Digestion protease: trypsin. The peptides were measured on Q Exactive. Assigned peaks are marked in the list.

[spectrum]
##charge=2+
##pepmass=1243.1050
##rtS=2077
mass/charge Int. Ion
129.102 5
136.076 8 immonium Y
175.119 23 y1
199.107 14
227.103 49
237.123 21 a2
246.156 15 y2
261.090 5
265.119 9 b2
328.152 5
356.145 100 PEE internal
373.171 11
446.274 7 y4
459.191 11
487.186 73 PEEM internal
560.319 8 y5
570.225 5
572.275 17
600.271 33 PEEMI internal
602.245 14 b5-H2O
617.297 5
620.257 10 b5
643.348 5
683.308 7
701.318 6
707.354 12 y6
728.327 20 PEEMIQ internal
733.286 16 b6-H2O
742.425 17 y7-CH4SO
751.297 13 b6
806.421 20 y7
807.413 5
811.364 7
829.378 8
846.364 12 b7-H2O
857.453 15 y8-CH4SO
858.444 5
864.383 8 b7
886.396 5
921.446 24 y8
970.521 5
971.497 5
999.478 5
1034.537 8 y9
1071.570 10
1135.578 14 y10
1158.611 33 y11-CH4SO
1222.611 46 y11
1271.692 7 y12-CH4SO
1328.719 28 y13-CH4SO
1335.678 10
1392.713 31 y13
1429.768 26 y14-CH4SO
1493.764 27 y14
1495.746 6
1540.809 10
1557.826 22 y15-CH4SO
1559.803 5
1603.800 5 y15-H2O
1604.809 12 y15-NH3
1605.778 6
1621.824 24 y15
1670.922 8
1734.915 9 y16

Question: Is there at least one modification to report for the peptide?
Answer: Yes; oxidation on M17.

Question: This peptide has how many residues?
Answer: Residue count: 22.

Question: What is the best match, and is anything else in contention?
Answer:
  TYPEEMIQTGISTIDVM[+15.9949]NSIAR (0.99)

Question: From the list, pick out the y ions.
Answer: y1, y2, y4, y5, y6, y7, y8, y9, y10, y11, y13, y14, y15 and y16.

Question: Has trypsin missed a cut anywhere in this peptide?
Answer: None present.